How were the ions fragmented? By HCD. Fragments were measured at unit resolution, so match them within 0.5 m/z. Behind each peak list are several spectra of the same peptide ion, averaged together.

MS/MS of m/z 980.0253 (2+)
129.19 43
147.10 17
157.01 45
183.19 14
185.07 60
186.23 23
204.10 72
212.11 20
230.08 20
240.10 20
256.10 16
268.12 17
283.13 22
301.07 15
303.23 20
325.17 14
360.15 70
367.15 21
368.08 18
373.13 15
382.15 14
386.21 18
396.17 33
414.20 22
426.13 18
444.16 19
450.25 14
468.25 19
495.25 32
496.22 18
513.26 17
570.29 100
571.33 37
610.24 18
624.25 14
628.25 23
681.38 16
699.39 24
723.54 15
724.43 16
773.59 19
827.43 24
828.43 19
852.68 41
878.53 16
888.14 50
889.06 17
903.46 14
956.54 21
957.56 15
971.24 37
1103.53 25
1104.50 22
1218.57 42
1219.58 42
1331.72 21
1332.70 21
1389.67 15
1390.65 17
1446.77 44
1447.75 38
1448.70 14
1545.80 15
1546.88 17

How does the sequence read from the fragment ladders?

The 2+ precursor ion, m/z 980.0253, has neutral mass 1958.036 Da.

y ladder (C-terminus first), start = water + proton (19.018):
y1 147.10: +128.08 = K/Q
y2 204.10: +57.00 = G
y3 303.23: +99.13 = V
y4 360.15: +56.92 = G
y6 570.29: +210.14 = possibly L/I + P
y7 699.39: +129.10 = E
y8 827.43: +128.04 = K/Q
y9 956.54: +129.11 = E
y10 1103.53: +146.99 = F
y11 1218.57: +115.04 = D
y12 1331.72: +113.15 = L/I
y13 1446.77: +115.05 = D
y14 1545.80: +99.03 = V
Step from the last y ion to MH+: 413.24 = a gap (residues unknown)

Series: b; read from: N-terminus; start: a proton (1.007):
b2 185.07: +184.06 = possibly A + L/I, or P + S
b3 256.10: +71.03 = A
b5 414.20: +158.10 = possibly A + S, or G + T
b6 513.26: +99.06 = V
b7 628.25: +114.99 = D
b? 1389.67: +761.42 = a gap (residues unknown)

These singly charged ions give only part of the sequence: <gap 184.06>A<gap 158.10>VDLDFE(K/Q)E<gap 210.14>GVG(K/Q). L = Leu or Ile.

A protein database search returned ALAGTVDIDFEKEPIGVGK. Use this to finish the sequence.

AL accounts for the 184.06 gap (calc. 184.121).
GT accounts for the 158.10 gap (calc. 158.069).
PI accounts for the 210.14 gap (calc. 210.137).
Whole peptide: calculated 1958.036 Da, measured 1958.036.

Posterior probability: 0.99
Fragment matches: 147.10 = y1 +K, 204.10 = y2 +G, 303.23 = y3 +V, 360.15 = y4 +G, 570.29 = y6 +PI, 699.39 = y7 +E, 827.43 = y8 +K, 956.54 = y9 +E, 1103.53 = y10 +F, 1218.57 = y11 +D, 1331.72 = y12 +I, 1446.77 = y13 +D, 1545.80 = y14 +V, 773.59 = y14^2, 852.68 = y16^2 +GT, 888.14 = y17^2 +A, 185.07 = b2 +AL, 256.10 = b3 +A, 414.20 = b5 +GT, 513.26 = b6 +V, 628.25 = b7 +D, 1389.67 = b13, 878.53 = b17^2, 681.38 = y7-H2O, 396.17 = b5-H2O, 495.25 = b6-H2O, 610.24 = b7-H2O, 157.01 = a2, 386.21 = a5, 971.24 = p-H2O^2, 571.33 = y6 isotope, 957.56 = y9 isotope, 1104.50 = y10 isotope, 1332.70 = y12 isotope, 1447.75 = y13 isotope, 1546.88 = y14 isotope